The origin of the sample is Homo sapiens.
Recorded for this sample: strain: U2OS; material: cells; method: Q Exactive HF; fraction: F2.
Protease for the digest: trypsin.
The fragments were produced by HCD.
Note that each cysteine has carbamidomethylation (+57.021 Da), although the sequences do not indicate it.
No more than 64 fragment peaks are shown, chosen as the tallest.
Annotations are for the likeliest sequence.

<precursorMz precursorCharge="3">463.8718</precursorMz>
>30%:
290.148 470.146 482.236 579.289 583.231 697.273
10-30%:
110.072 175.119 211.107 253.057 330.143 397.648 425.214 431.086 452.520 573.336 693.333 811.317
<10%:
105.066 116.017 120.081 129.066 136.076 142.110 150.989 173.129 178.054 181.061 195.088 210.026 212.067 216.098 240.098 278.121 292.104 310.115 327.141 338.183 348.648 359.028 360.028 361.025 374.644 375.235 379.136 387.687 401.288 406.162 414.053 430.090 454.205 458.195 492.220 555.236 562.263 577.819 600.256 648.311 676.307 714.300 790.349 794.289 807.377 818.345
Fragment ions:
m/z 110.072: Imm-H
m/z 136.076: Imm-Y
m/z 175.119: y1
m/z 195.088: b2
m/z 290.148: y5++
m/z 292.104: b3-H2O
m/z 310.115: b3
m/z 338.183: y2
m/z 397.648: b7-NH3++
m/z 406.162: b7++
m/z 425.214: y3
m/z 458.195: precursor-NH3+++
m/z 470.146: b4
m/z 482.236: y4
m/z 555.236: a5
m/z 562.263: y5-NH3
m/z 579.289: y5
m/z 583.231: b5
m/z 676.307: y6-NH3
m/z 693.333: y6
m/z 697.273: b6
m/z 790.349: y7-NH3
m/z 794.289: b7-NH3
m/z 807.377: y7
m/z 811.317: b7
Possible peptides:
1) HGDCLNNPGSYR [99%]
Theoretical neutral mass: 1388.5891 Da
Precursor error: +3.2 ppm
Intensity explained: 62%
Taxon: Homo sapiens
Observed mass: 1388.594 Da
Stretches of unproven order: H1-G2